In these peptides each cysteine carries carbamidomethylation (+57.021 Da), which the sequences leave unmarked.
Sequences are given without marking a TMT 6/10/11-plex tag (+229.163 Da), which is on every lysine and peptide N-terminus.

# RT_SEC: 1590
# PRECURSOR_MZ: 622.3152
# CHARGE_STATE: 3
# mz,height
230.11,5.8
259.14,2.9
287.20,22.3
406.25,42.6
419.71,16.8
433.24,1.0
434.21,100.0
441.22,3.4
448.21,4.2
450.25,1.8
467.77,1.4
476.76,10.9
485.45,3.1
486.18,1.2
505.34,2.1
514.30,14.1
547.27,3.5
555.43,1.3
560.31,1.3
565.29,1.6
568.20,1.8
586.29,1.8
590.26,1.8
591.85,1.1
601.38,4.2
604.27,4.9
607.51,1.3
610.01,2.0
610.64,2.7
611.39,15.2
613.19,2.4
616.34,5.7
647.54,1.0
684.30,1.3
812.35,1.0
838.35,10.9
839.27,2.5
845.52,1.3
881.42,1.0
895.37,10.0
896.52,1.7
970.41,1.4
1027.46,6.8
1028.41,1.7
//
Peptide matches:
1. GPNGEAGSAGPP[Oxidation]GP[Oxidation]P[Oxidation]GLR (confidence 0.25)
2. GPNGEAGSAGP[Oxidation]P[Oxidation]GPP[Oxidation]GLR (confidence 0.10)
3. another sequence or form (confidence 0.65)
Precursor neutral mass: 1863.924 Da
Explained peaks for the first candidate:
| m/z | ion |
|---|---|
| 259.14 | a1+ |
| 287.20 | b1+ |
| 419.71 | y8++ |
| 441.22 | y4-NH3+ |
| 448.21 | y9++ |
| 476.76 | b9-H2O++ |
| 505.34 | b10-H2O++ |
| 514.30 | b10++ |
| 611.39 | y6-NH3+ |
| 616.34 | parent-H2O+++ |
| 838.35 | y8+ |
| 839.27 | y8+ M+1 |
| 895.37 | y9+ |
| 896.52 | y9+ M+1 |
| 1027.46 | b10+ |
| 1028.41 | b10+ M+1 |

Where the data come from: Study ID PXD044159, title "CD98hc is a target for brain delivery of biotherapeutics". Origin (species): Homo sapiens. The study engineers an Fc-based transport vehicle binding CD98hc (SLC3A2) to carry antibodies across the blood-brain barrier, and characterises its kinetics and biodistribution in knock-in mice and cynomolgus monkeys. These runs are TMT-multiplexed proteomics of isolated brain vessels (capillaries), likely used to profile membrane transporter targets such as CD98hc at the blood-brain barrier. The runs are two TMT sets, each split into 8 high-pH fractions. Proteins were digested with trypsin. MS2 spectra: CID, acquired on Orbitrap Fusion. Fragment m/z values are accurate only to about 0.5.